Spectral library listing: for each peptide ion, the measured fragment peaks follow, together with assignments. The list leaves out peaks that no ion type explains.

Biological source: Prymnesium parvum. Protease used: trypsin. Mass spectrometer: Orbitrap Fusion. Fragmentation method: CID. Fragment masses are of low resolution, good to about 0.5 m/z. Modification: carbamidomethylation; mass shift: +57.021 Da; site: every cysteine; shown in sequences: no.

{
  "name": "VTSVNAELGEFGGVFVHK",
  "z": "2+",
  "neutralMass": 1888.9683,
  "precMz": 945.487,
  "peaks": [[284.23, 9, "y2"], [369.26, 8, "b4-H2O"], [530.32, 23, "y4"], [554.22, 6, "b6-H2O"], [555.34, 10, "b6-NH3"], [683.37, 10, "b7-H2O"], [743.46, 33, "y7"], [752.51, 8, "y14²⁺"], [814.37, 9, "b8"], [845.45, 16, "y16²⁺"], [890.37, 38, "y8"], [936.33, 11, "precursor-H2O²⁺"], [982.59, 8, "b10-H2O"], [1019.44, 17, "y9"], [1076.63, 100, "y10"], [1189.66, 49, "y11"], [1261.49, 7, "b13"], [1300.71, 10, "y12-H2O"], [1318.67, 29, "y12"], [1360.69, 10, "b14"], [1389.77, 18, "y13"], [1503.74, 33, "y14"], [1588.86, 7, "b16-H2O"], [1606.90, 6, "b16"], [1743.92, 8, "b17"]]
}
Conf.: 0.99

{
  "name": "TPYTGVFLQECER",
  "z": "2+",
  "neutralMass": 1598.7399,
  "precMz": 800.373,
  "peaks": [[344.16, 7, "b3-H2O"], [362.24, 20, "b3"], [445.14, 9, "b4-H2O"], [464.30, 8, "y3"], [520.13, 9, "b5"], [575.21, 9, "y4-H2O"], [591.34, 21, "a6"], [593.31, 27, "y4"], [601.28, 32, "b6-H2O"], [619.32, 24, "b6"], [701.30, 24, "y11²⁺"], [721.33, 50, "y5"], [722.39, 8, "y5 13C"], [748.36, 10, "b7-H2O"], [749.93, 9, "y12²⁺"], [766.39, 14, "b7"], [791.46, 39, "precursor-H2O²⁺"], [834.39, 46, "y6"], [861.56, 9, "b8-H2O"], [981.50, 100, "y7"], [982.45, 9, "y7 13C"], [989.55, 7, "b9-H2O"], [1007.48, 17, "b9"], [1080.56, 19, "y8"], [1136.51, 8, "b10"], [1137.52, 48, "y9"], [1238.60, 41, "y10"], [1401.60, 14, "y11"]]
}
Conf.: 0.98

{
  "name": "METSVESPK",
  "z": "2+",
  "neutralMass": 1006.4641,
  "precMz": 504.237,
  "peaks": [[233.11, 11, "a2"], [313.13, 7, "y3-H2O"], [374.08, 8, "y7²⁺"], [431.08, 12, "b4-H2O"], [460.20, 23, "y4"], [495.29, 100, "precursor-H2O²⁺"], [559.45, 8, "y5"], [646.42, 11, "y6"], [747.40, 47, "y7"], [876.29, 7, "y8"]]
}
Conf.: 0.99

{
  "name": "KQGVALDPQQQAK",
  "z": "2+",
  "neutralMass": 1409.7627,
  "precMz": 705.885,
  "peaks": [[296.21, 11, "b3-H2O"], [329.22, 17, "y3-NH3"], [413.20, 15, "b4"], [474.17, 13, "y4"], [696.90, 56, "precursor-H2O²⁺"], [699.28, 100, "y6"], [712.39, 40, "b7"], [927.64, 17, "y8"], [998.71, 27, "y9"], [1154.64, 32, "y11"]]
}
Conf.: 0.99

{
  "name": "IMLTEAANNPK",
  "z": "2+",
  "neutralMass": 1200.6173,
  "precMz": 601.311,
  "peaks": [[217.16, 26, "a2"], [244.17, 22, "y2"], [245.14, 31, "b2"], [272.21, 48, "y5²⁺"], [358.21, 31, "y3 or b3"], [459.41, 19, "b4"], [470.24, 100, "y9-H2O²⁺"], [543.20, 24, "y5"], [570.42, 21, "b5-H2O"], [588.30, 25, "b5"], [592.20, 82, "precursor-H2O²⁺"], [614.41, 44, "y6"], [659.31, 24, "b6"], [730.35, 24, "b7"], [743.29, 27, "y7"], [844.58, 31, "y8 or b8"], [957.54, 58, "y9"], [958.66, 33, "y9 13C"]]
}
Conf.: 0.99